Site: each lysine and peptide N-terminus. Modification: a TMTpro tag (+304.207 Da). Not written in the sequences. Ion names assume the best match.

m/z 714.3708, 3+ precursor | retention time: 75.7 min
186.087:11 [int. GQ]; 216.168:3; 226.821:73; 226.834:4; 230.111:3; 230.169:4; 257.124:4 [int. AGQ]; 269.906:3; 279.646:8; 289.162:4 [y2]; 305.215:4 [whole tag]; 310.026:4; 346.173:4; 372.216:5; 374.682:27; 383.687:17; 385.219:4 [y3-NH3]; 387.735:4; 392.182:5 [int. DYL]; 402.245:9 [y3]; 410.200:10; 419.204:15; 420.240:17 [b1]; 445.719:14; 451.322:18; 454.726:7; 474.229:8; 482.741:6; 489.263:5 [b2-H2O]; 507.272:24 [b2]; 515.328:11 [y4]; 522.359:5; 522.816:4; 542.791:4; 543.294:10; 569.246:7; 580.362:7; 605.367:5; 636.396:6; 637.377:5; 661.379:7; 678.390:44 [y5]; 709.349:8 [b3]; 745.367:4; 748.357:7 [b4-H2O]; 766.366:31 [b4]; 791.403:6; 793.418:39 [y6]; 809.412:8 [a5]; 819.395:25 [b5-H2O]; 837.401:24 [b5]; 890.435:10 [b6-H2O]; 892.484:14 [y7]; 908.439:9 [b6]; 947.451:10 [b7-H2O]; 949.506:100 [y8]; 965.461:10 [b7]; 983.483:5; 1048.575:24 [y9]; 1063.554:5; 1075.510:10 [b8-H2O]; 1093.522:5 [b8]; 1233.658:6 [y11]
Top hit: DSW[Oxidation]GAAGQVGVDYLINR
Confidence: 90%
Other contenders: n/a
Mods: oxidation on W3
Elemental formula: C88[13C]7H146N24[15N]2O30
Calculated mass: 2140.0874 Da
Error: +1.5 ppm
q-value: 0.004
Precursor neutral mass: 2140.091 Da
Order not shown by the fragments: N16-R17

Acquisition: Peptides were produced with trypsin as the protease. Acquisition was done on Orbitrap Fusion Lumos.